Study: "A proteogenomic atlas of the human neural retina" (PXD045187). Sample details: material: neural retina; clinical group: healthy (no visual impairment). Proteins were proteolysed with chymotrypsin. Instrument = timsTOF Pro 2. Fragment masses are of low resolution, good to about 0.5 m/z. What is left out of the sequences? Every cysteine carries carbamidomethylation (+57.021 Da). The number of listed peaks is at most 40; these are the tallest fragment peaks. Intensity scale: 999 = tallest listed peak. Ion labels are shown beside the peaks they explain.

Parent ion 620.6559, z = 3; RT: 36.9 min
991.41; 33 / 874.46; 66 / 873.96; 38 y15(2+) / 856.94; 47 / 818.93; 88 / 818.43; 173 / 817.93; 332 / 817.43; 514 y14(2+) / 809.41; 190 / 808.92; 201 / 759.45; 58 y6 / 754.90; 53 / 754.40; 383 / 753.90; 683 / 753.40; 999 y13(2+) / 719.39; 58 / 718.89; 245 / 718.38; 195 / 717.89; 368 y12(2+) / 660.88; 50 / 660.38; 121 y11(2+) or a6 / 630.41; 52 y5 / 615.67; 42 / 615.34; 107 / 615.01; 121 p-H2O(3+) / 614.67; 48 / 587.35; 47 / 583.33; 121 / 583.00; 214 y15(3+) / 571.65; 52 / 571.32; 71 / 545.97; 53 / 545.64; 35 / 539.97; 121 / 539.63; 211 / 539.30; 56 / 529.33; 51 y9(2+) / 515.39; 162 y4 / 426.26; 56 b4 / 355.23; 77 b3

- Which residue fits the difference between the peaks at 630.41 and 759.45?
  The residue mass of glutamate (E) is 129.04, which matches the gap of 129.04.

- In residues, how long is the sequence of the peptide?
  The peptide is 16 residues long.

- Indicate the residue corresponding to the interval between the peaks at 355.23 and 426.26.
  A residue mass of 71.04, that of alanine (A), matches the observed gap of 71.03.

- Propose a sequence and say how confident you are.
  (+42.01)-ALQADFDRAAEDVRKL - 0.99

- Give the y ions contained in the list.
  y4, y5, y6, y9, y12, y13, y14 and y15.